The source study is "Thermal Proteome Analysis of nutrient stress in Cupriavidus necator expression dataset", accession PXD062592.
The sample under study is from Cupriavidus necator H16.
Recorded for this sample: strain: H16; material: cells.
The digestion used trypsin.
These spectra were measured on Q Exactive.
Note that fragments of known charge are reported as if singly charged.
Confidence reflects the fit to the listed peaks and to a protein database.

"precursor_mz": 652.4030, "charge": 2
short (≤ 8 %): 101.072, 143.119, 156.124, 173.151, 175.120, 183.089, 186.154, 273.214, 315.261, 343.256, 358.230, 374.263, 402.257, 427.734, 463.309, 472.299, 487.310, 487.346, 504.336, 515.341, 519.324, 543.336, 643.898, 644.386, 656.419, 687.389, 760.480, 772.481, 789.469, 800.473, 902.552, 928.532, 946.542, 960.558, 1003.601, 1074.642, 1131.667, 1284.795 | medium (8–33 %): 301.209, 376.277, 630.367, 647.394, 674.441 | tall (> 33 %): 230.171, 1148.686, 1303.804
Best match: (tmt)-ATLDGLQK(tmt) [near certain]
Chemical formula: C52[13C]8H104N12[15N]2O17
Calculated monoisotopic mass: 1302.7913 Da
Precursor error: +0.1 ppm
Matched intensity: 71%
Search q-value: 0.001
Source protein: Small ribosomal subunit protein uS5 (rpsE, Q0K636)
Organism: Cupriavidus necator
Observed mass: 1302.791 Da
Order taken from the database: none
Annotated peaks: 1303.804 -> precursor, 230.171 -> tag ion, 630.367 -> b4, 674.441 -> y4, 376.277 -> y1, 301.209 -> b1, 402.257 -> b2, 504.336 -> y2, 273.214 -> a1, 1003.601 -> y7, 789.469 -> y5, 687.389 -> b5, 928.532 -> b7, 515.341 -> b3, 800.473 -> b6, 902.552 -> y6, 772.481 -> a6, 374.263 -> a2, 487.346 -> a3, 487.310 -> y2-NH3, 101.072 -> imm(Q)